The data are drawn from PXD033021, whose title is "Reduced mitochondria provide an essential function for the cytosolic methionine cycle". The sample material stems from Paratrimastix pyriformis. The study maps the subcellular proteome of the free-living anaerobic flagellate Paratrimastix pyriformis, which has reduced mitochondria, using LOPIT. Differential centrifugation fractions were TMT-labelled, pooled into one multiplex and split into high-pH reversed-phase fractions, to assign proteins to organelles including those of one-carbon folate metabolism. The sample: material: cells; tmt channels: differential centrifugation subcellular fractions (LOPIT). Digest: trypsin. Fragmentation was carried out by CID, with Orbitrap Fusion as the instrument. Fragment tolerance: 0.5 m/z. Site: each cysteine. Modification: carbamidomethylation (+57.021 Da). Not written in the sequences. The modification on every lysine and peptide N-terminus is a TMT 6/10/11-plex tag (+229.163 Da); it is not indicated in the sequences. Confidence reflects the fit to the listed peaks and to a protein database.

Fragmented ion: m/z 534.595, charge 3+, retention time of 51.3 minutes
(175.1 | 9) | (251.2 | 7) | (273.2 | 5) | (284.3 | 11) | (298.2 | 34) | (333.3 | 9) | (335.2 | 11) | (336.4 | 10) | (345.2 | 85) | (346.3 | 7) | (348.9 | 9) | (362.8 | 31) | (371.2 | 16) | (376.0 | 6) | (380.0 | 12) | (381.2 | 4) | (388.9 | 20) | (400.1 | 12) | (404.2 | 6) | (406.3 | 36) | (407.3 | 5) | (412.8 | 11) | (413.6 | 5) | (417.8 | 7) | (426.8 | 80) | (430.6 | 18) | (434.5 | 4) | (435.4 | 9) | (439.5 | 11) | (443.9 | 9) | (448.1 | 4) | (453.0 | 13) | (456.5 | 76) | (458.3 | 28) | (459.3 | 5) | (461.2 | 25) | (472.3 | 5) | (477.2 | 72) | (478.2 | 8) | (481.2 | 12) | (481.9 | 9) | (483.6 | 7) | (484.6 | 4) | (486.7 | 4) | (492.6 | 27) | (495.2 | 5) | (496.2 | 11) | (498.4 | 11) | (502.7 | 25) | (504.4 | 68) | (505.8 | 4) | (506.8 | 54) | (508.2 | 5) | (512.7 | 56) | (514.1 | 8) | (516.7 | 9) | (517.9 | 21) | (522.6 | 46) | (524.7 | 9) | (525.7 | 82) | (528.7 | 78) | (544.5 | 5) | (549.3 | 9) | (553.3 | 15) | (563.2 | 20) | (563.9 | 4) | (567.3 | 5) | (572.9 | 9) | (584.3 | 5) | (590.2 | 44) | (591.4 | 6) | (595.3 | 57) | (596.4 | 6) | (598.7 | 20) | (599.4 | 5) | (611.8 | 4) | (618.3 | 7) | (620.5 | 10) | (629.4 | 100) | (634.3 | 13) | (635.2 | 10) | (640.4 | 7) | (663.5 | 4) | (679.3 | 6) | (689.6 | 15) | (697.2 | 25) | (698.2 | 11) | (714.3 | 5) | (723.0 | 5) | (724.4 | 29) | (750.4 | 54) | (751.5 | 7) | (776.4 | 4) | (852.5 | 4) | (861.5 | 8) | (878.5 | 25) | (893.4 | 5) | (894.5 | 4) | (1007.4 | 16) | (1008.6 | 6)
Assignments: y1 +R 175.1, y2 +C 335.2, y3 +A 406.3, y4 +A 477.2, y6 +CL 750.4, y7 +Q 878.5, y8 +E 1007.4, y8²⁺ 504.4, y9²⁺ +H 572.9, y10²⁺ +I 629.4, b1 +D 345.2, b2 +I 458.3, b3 +H 595.3, b3²⁺ 298.2, b4 +E 724.4, b4²⁺ 362.8, b5 +Q 852.5, b5²⁺ 426.8, b6²⁺ +C 506.8, b7²⁺ +L 563.2, b8²⁺ +A 598.7, b9²⁺ +A 634.3, b10²⁺ +C 714.3, a3 567.3, parent-H2O³⁺ 528.7, y3 M+1 407.3, b2 M+1 459.3, y4 M+1 478.2, b3 M+1 596.4, y6 M+1 751.5, y8 M+1 1008.6
Candidate sequences:
1) DIHEQCLAACR (confident)
Modifications: only the fixed ones | Calculated mass: 1600.7653 Da | Cleavages seen: 10 of 10 | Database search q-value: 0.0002 | From protein: Glutamate dehydrogenase (PAPYR_6291, A0ABQ8UHX7) | Protein positions: 407-417 | Species: Paratrimastix pyriformis